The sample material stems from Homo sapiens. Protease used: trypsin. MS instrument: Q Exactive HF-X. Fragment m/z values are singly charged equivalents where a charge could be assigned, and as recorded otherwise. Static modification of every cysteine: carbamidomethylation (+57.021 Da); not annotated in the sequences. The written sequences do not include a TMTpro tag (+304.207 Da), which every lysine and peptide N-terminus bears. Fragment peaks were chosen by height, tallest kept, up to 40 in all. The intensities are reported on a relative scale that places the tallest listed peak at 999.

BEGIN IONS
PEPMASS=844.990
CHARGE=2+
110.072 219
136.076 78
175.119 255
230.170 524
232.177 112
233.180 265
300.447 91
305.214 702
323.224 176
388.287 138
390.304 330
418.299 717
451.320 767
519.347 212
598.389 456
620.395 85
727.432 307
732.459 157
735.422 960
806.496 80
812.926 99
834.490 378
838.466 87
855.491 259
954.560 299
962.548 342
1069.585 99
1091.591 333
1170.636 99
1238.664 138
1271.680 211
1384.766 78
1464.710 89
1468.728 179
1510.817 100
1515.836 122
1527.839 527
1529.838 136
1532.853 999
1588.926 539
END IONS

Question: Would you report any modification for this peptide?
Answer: The answer is no.

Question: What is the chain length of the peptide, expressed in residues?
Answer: The peptide has 9 residues.

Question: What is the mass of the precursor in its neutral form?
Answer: It comes to 1687.965 Da, via (m/z − 1.00728) × 2.

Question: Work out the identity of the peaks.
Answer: 735.422 b4, 451.320 y1, 418.299 b1, 305.214 intact tag, 598.389 y2, 834.490 b5, 962.548 b6, 1091.591 b7, 390.304 a1, 727.432 y3, 954.560 y5, 855.491 y4, 519.347 b2, 1271.680 y8, 1238.664 b8, 1170.636 y7, 1069.585 y6, 838.466 y4-NH3, 620.395 b3, 806.496 a5

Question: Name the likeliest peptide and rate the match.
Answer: LTTDVQEFK
Confidence: 99%

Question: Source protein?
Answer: Mitochondrial potassium channel ATP-binding subunit (ABCB8, Q9NUT2), residues 255 to 263.